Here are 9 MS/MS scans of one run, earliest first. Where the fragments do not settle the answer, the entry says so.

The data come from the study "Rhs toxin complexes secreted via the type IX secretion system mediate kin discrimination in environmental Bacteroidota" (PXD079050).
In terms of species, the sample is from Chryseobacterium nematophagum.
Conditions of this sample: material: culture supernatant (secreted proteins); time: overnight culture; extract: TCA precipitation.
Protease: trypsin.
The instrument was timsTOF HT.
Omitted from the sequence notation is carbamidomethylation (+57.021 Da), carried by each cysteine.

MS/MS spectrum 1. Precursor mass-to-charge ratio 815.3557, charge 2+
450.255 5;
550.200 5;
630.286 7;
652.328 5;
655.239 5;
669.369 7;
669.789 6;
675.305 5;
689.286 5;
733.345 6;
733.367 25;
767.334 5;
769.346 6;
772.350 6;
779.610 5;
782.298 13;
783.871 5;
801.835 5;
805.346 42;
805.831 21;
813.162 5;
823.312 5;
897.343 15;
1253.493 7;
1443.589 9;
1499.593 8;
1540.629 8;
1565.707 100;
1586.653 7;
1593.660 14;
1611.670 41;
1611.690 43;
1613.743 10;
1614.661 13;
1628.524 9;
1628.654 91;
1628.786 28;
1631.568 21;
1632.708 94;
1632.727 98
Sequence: (pyro)-QGGGSGGGNQNPADM(ox)RK [60%]
Peak identities:
- 733.367: y(6)
- 897.343: b(11)
- 669.369: y(6)-CH4SO
- 655.239: b(9)
- 450.255: y(3)

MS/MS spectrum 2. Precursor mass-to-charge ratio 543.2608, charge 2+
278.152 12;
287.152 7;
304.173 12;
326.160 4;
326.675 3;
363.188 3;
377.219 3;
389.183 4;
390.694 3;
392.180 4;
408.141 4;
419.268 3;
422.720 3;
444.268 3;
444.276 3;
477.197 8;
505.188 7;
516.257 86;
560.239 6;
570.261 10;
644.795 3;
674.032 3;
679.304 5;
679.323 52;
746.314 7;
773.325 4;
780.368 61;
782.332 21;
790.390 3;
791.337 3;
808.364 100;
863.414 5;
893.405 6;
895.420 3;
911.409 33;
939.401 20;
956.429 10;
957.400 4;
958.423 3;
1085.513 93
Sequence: FRPDYEMK [99%]
Calculated monoisotopic mass: 1084.5012 Da
Protein match: Urocanate hydratase (hutU, A0A3M7TKG7)
Location: 78-85
Peak identities:
- 808.364: b(6)
- 1085.513: precursor
- 516.257: b(4)
- 780.368: a(6)
- 679.323: b(5)
- 911.409: a(7)
- 782.332: y(6)
- 939.401: b(7)
- 278.152: y(2)
- 304.173: b(2)
- 570.261: y(4)
- 287.152: b(2)-NH3
- 408.141: DYE internal
- 389.183: y(3)-H2O
- 791.337: b(6)-NH3

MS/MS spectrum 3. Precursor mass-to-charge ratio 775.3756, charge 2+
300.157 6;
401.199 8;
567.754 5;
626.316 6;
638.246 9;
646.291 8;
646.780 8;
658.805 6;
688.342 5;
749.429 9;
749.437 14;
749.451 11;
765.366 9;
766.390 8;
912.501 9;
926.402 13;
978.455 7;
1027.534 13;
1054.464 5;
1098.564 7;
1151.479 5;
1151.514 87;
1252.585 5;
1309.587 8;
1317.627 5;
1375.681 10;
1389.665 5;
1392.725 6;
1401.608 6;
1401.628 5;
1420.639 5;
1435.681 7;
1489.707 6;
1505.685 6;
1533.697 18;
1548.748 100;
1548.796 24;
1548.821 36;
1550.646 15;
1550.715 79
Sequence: SSNYADYPVGAHIR [90%]
Calculated monoisotopic mass: 1548.7321 Da
Peak identities:
- 749.437: y(7)
- 1027.534: y(9)
- 1375.681: y(12)
- 638.246: b(6)
- 912.501: y(8)
- 1098.564: y(10)
- 688.342: y(12)²⁺
- 1054.464: b(10)

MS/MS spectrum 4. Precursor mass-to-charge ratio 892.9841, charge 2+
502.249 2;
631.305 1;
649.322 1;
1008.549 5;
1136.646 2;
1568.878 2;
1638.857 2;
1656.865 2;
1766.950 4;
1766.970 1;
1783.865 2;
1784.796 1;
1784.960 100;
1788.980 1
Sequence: SETIAFKPESLAQVHK [90%]
Calculated monoisotopic mass: 1783.9468 Da
Peak identities:
- 1784.960: precursor
- 1008.549: y(9)
- 1568.878: y(14)
- 1136.646: y(10)
- 1638.857: b(15)
- 502.249: b(5)
- 649.322: b(6)
- 631.305: b(6)-H2O

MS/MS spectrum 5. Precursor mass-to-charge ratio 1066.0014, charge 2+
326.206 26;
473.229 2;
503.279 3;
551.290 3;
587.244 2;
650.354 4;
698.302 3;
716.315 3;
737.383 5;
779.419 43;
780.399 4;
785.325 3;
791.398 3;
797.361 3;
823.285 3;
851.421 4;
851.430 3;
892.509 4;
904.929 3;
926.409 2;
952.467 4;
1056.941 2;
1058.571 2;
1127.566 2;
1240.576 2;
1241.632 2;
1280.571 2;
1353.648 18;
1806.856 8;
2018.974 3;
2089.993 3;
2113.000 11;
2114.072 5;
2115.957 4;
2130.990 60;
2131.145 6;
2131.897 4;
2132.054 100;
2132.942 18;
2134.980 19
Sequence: ITEEDQSSNYLNSFLDQK [90%]
Calculated monoisotopic mass: 2129.9753 Da
Peak identities:
- 2130.990: precursor
- 737.383: y(6)
- 650.354: y(5)
- 851.430: y(7)
- 503.279: y(4)
- 698.302: b(6)-H2O
- 785.325: b(7)-H2O
- 716.315: b(6)
- 1280.571: b(11)
- 1241.632: y(10)
- 473.229: b(4)
- 1127.566: y(9)

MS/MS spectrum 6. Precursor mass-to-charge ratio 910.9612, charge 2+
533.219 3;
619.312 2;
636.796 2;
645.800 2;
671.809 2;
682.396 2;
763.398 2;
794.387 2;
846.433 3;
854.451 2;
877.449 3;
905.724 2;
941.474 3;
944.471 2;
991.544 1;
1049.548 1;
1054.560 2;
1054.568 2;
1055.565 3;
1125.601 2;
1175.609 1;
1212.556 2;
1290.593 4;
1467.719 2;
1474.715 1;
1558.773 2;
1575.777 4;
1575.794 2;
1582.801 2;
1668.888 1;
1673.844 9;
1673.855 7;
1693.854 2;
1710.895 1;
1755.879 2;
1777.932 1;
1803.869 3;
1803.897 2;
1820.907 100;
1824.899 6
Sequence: FPQCINALNMTALEAK [90%]
Calculated monoisotopic mass: 1819.8961 Da
Protein match: Class A beta-lactamase-related serine hydrolase (D1632_04135, A0A3M7LGF2)
Location: 387-402
Peak identities:
- 1820.907: precursor
- 1673.844: y(15)
- 1290.593: b(11)
- 533.219: b(4)
- 877.449: y(8)
- 1558.773: y(14)-H2O
- 763.398: y(7)
- 944.471: b(8)
- 1175.609: y(11)
- 1474.715: b(13)

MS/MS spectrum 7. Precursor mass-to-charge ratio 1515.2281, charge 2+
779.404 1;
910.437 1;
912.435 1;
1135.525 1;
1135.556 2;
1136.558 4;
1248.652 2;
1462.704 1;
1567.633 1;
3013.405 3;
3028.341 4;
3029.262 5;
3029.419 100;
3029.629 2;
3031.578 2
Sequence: AICGDLTSAFDSSQNTILPQMNYINQK [60%]
Peak identities:
- 3029.419: precursor
- 1135.556: y(9)
- 1248.652: y(10)
- 779.404: y(6)
- 910.437: y(7)

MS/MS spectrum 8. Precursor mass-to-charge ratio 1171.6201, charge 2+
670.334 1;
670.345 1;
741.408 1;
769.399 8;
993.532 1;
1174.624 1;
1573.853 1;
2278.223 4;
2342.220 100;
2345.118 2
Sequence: GITNFHVPSDIIVDASM(ox)AALVR [60%]
Peak identities:
- 2342.220: precursor
- 769.399: b(7)
- 741.408: a(7)
- 670.334: b(6)
- 1573.853: y(15)

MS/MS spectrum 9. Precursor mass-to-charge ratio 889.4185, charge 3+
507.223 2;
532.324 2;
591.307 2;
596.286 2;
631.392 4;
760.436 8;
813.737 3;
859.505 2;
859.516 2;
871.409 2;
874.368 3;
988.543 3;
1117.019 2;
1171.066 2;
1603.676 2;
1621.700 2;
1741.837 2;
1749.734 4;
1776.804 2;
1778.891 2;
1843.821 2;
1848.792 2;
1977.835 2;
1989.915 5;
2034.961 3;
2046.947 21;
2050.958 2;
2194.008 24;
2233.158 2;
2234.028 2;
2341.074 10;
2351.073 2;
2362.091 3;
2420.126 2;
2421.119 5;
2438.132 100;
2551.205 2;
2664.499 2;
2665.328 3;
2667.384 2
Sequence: DIPFFGFTDEQMEEYMKLNRR [90%]
Calculated monoisotopic mass: 2665.2305 Da
Protein match: Uncharacterized protein (D1632_08645, A0A3M7LDV1)
Location: 49-69
Peak identities:
- 2438.132: y(19)
- 2194.008: y(17)
- 2046.947: y(16)
- 2341.074: y(18)
- 1989.915: y(15)
- 2421.119: y(19)-NH3
- 2420.126: y(19)-H2O
- 871.409: y(13)²⁺
- 2551.205: y(20)
- 596.286: PFFGF internal